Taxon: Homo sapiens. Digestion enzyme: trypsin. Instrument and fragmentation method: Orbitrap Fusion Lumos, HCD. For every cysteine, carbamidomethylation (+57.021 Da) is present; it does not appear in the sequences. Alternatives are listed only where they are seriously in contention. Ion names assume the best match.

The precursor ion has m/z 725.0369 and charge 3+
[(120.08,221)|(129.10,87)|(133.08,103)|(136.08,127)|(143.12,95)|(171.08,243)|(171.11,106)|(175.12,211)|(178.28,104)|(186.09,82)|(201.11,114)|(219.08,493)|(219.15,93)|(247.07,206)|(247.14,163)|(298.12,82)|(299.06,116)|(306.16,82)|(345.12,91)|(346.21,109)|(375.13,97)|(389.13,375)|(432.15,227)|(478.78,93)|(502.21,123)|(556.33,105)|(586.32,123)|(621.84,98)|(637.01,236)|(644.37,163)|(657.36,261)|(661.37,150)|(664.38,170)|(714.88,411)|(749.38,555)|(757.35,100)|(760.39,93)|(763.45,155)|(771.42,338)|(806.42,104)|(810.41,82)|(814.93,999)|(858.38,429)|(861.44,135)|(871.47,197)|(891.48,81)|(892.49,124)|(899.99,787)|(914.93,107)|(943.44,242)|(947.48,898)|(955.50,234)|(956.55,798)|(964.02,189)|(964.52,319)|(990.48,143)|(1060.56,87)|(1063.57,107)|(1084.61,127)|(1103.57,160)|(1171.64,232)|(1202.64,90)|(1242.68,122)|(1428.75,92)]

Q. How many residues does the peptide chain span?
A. Length: 21 residues.

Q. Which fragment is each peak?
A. 143.12 GL-CO internal; 171.11 GL internal; 175.12 y1; 186.09 QG internal; 219.08 a2; 247.07 b2; 375.13 b3; 432.15 b4; 478.78 y9^2+; 586.32 y11^2+; 621.84 y12^2+; 644.37 y6; 657.36 y13^2+; 714.88 y14^2+; 771.42 y15^2+; 806.42 y16-NH3^2+; 814.93 y16^2+; 871.47 y17^2+; 899.99 y18^2+; 955.50 y19-NH3^2+; 956.55 y9; 964.02 y19^2+; 964.52 y19^2+ isotope; 1084.61 y10; 1171.64 y11; 1242.68 y12; 1428.75 y14

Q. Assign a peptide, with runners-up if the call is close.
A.
  DMQGLSLDAASQPSKGGLLER - 99%

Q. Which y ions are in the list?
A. y1, y6, y9, y10, y11, y12, y13, y14, y15, y16, y17, y18 and y19.

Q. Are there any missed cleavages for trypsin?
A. 1 left uncut: after K15.